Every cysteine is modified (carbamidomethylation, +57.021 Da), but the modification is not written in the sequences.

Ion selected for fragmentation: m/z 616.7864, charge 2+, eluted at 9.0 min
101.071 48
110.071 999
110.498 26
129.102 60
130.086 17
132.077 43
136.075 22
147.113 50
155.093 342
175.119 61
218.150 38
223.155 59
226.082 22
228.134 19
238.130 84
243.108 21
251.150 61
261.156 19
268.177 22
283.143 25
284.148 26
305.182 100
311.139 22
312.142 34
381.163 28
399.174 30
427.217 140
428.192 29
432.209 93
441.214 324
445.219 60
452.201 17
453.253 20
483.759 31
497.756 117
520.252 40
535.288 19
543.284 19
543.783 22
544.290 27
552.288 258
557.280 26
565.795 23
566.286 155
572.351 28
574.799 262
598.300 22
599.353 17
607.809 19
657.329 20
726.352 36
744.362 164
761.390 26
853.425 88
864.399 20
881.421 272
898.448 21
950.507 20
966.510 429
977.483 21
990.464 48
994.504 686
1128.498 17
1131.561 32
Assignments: 147.113 -> y1 +K | 261.156 -> y2 +N | 520.252 -> y4 +GW[+15.9949] | 761.390 -> y6 +LQ | 990.464 -> y8 +DN | 243.108 -> b2 +NQ | 129.102 -> y1-H2O | 130.086 -> y1-NH3 | 445.219 -> y3-H2O | 744.362 -> y6-NH3 | 226.082 -> b2-NH3 | 101.071 -> Q immonium
Sequence: NQDNLQGW[+15.9949]NK
Confidence: 0.40
Runners-up: none found

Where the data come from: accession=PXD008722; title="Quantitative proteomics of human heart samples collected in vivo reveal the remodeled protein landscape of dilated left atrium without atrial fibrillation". Sample origin: Homo sapiens. Sample details: material: right atrium biopsy; clinical group: mitral valve regurgitation; fraction: 8. Digest: trypsin. Spectra were acquired by HCD fragmentation; the instrument was Q Exactive.